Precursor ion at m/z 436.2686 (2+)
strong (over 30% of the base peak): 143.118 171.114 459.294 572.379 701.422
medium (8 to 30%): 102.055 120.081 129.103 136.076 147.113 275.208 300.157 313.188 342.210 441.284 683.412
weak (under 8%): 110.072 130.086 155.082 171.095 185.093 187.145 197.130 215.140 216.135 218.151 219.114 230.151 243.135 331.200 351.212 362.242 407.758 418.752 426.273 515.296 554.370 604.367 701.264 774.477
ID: GLELPSKK (prob. 99%)
Mods: none
Molecular formula: C39H70N10O12
Calculated mass: 870.5175 Da
Precursor mass error: +5.9 ppm
Backbone bonds with an ion: 7 of 7
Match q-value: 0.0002
Species: Methanococcus maripaludis
Labelled peaks:
| m/z | ion |
|---|---|
| 102.055 | immonium E |
| 129.103 | y1-H2O |
| 130.086 | y1-NH3 |
| 143.118 | a2 |
| 147.113 | y1 |
| 171.114 | b2 |
| 185.093 | int. PS |
| 215.140 | int. LE-CO |
| 216.135 | int. SK |
| 230.151 | y4²⁺ |
| 243.135 | int. LE |
| 275.208 | y2 |
| 300.157 | b3 |
| 313.188 | int. PSK |
| 342.210 | y6-H2O²⁺ |
| 351.212 | y6²⁺ |
| 362.242 | y3 |
| 407.758 | y7²⁺ |
| 426.273 | int. LPSK |
| 441.284 | y4-H2O |
| 459.294 | y4 |
| 554.370 | y5-H2O |
| 572.379 | y5 |
| 683.412 | y6-H2O |
| 701.422 | y6 |

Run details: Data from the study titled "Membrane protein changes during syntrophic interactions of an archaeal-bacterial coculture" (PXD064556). The study covers Nitratidesulfovibrio vulgaris str. Hildenborough and Methanococcus maripaludis S2. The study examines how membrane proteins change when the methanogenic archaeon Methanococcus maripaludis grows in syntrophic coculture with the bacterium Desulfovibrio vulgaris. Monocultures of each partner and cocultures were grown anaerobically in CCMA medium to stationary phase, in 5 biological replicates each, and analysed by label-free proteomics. Sample conditions: material: whole cells; medium: CCMA medium, anaerobic, 37 °C; time: stationary phase. The digesting enzyme was trypsin. The measurements used Orbitrap Exploris 480 as the mass spectrometer and HCD for fragmentation.